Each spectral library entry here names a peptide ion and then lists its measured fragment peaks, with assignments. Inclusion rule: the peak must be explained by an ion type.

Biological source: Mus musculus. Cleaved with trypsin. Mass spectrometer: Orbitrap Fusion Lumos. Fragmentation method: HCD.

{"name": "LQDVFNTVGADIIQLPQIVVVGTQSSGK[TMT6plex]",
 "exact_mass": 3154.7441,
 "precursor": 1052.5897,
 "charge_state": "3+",
 "peak_mz": [120.081,198.124,226.119,230.170,242.150,244.093,339.203,343.161,357.177,376.276,433.298,438.271,456.246,470.261,520.330,537.340,607.362,718.394,735.420,801.383,818.404,836.467,875.479,893.489,900.454,992.557,1073.613,1091.626,1160.556,1190.693,1273.641,1528.890],
 "RelativeIntensity": [8,7,73,32,24,12,54,9,30,26,33,26,8,9,34,13,58,7,17,7,7,26,16,100,7,52,7,31,9,20,7,11],
 "ion": ["immonium F","int PQ-CO","int PQ","intact tag","b2","int QD","int QLP","int QDV","b3","y1","y2","int PQIV","b4","int DIIQ","y3","int PQIVV","y4","y5-NH3","y5","b7-NH3","b7","y6","y7-H2O","y7","b8-NH3","y8","y9-H2O","y9","b11","y10","b12","y13"]}
Probability correct: 99%